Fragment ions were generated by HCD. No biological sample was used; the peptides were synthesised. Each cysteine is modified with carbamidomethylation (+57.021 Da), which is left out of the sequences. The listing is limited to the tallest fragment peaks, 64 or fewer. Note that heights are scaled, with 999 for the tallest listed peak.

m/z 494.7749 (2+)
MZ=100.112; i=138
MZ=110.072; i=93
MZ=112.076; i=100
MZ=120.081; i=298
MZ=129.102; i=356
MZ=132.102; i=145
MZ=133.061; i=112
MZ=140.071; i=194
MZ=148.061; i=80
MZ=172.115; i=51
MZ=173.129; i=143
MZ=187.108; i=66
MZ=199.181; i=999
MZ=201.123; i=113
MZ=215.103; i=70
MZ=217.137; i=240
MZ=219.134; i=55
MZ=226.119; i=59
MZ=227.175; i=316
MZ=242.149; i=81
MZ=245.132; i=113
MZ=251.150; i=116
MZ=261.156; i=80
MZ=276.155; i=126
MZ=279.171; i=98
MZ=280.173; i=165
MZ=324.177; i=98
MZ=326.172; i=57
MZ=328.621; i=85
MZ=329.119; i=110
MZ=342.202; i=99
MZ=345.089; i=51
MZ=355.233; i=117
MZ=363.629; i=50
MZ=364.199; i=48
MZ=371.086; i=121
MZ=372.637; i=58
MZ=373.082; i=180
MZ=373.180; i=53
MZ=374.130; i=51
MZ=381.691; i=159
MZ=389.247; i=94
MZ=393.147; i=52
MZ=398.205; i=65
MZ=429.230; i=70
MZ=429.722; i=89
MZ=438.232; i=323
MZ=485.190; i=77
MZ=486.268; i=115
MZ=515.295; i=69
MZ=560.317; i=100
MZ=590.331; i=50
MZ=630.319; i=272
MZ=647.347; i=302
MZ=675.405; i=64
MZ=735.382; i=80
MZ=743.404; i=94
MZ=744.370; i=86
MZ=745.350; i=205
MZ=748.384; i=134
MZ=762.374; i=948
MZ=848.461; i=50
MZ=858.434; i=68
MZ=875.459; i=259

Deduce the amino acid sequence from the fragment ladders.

The precursor sits at m/z 494.7749 with charge 2+, so the neutral mass is 987.535 Da.

y series, read from the C-terminus, starting from water plus a proton (19.018):
y1 133.061: +114.043 = N
y2 261.156: +128.095 = K
y3 389.247: +128.091 = K
y5 560.317: +171.070 = a mass that would fit G + N
y6 647.347: +87.030 = S
y7 762.374: +115.027 = D
y8 875.459: +113.085 = L/I
Last y ion to MH+: 113.08 = L/I

Take a proton (1.007) as the start and read the b series from the N-terminus:
b2 227.175: +226.168 = maybe L/I + L/I
b3 342.202: +115.027 = D
b4 429.230: +87.028 = S

Sequence with mass gaps: LLDS[171.070]KKN. Mass does not tell L from I, so L stands for either.

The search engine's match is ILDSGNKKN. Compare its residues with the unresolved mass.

171.070: GN, 171.064 by calculation
Calculated mass 987.535 Da; observed 987.535 Da.

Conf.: 99%
Ion assignments: 133.06: y1, 199.18: a2, 227.18: b2, 261.16: y2, 324.18: y6 2+, 342.20: b3, 373.18: y7-NH3 2+, 374.13: internal-DSGN, 381.69: y7 2+, 389.25: y3, 429.23: b4, 429.72: y8-NH3 2+, 438.23: y8 2+, 560.32: y5, 630.32: y6-NH3, 647.35: y6, 744.37: y7-H2O, 745.35: y7-NH3, 762.37: y7, 858.43: y8-NH3, 875.46: y8